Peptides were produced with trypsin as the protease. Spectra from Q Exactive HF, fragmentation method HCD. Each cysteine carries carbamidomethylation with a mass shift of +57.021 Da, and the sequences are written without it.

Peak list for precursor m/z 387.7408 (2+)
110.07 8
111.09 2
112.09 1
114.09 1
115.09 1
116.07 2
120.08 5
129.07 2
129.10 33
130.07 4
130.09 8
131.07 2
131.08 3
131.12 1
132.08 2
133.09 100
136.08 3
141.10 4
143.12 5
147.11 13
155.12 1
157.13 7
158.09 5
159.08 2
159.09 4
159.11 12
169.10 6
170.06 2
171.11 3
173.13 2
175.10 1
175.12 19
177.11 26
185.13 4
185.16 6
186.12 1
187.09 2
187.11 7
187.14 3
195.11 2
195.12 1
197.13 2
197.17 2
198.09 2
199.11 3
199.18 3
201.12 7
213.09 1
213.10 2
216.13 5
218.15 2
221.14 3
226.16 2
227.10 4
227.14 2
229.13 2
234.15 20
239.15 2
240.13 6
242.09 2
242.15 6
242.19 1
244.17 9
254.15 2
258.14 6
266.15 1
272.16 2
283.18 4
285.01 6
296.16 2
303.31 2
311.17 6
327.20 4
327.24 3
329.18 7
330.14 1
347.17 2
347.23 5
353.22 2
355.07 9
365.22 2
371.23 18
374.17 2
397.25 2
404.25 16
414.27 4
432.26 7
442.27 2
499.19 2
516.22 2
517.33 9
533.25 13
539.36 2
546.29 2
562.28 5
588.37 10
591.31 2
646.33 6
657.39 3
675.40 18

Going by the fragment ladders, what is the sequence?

The precursor ion (m/z 387.7408, charge 2+) has a neutral mass of 773.467 Da.

y series, C-terminal end first, starting from the mass of water plus a proton (19.018):
y1 147.11: +128.09 = K
y2 234.15: +87.04 = S
y3 347.23: +113.08 = L/I
y4 404.25: +57.02 = G
y5 517.33: +113.08 = L/I
y6 588.37: +71.04 = A
y7 675.40: +87.03 = S
Delta mass, final y ion to intact peptide (MH+): 99.07 = V

With a proton (1.007) as the starting point, the b ladder from the N-terminus reads:
b2 187.11: +186.10 = a gap (could be S + V, in either order)
b3 258.14: +71.03 = A
b4 371.23: +113.09 = L/I

Calculated mass 773.465 Da; matched peptide VSALGLSK. The masses do not tell L from I, so that choice is not read from the ladders.

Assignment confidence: near certain
Peak identities: y1-H2O 129.10; y1-NH3 130.09; y1 147.11; a2 159.11; b2-H2O 169.10; b2 187.11; y2-H2O 216.13; y2 234.15; b3-H2O 240.13; internal ALG 242.15; internal SAL-H2O 254.15; b3 258.14; internal SAL 272.16; internal SALG 329.18; y3 347.23; b4-H2O 353.22; b4 371.23; y4 404.25; y5 517.33; y6 588.37; y7-H2O 657.39; y7 675.40